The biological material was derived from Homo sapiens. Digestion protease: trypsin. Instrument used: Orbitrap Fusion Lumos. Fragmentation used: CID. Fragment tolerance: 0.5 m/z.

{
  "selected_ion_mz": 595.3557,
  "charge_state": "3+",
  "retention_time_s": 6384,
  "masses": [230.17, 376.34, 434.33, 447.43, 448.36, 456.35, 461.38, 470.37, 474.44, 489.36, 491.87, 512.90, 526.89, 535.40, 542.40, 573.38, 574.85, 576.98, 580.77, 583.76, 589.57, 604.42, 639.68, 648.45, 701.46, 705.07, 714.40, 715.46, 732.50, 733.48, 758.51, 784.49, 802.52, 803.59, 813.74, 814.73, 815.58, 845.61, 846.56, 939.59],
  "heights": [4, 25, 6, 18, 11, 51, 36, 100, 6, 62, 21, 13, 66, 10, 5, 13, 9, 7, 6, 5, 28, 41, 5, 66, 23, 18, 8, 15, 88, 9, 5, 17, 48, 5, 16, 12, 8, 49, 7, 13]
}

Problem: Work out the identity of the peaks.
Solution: 376.34 (y1 +K(tmt)), 489.36 (y2 +L), 604.42 (y3 +D), 732.50 (y4 +Q), 845.61 (y5 +L), 491.87 (y6^2+ +H), 542.40 (y7^2+ +T), 474.44 (b2 +(tmt)-ML), 573.38 (b3 +V), 701.46 (b4 +Q), 802.52 (b5 +T), 939.59 (b6 +H), 470.37 (b6^2+), 526.89 (b7^2+ +L), 648.45 (b9^2+ +QD), 705.07 (b10^2+ +L), 714.40 (y4-H2O), 715.46 (y4-NH3), 456.35 (b2-H2O), 784.49 (b5-H2O), 461.38 (b6-H2O^2+), 589.57 (prec-H2O^3+), 733.48 (y4 iso1), 803.59 (b5 iso1), 846.56 (y5 iso1)

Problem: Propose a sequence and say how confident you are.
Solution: (tmt)-MLVQTHLQDLK(tmt)
Probability: 0.99

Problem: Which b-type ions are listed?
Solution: b2, b3, b4, b5, b6, b7, b9 and b10.

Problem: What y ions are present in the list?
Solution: y1, y2, y3, y4, y5, y6 and y7.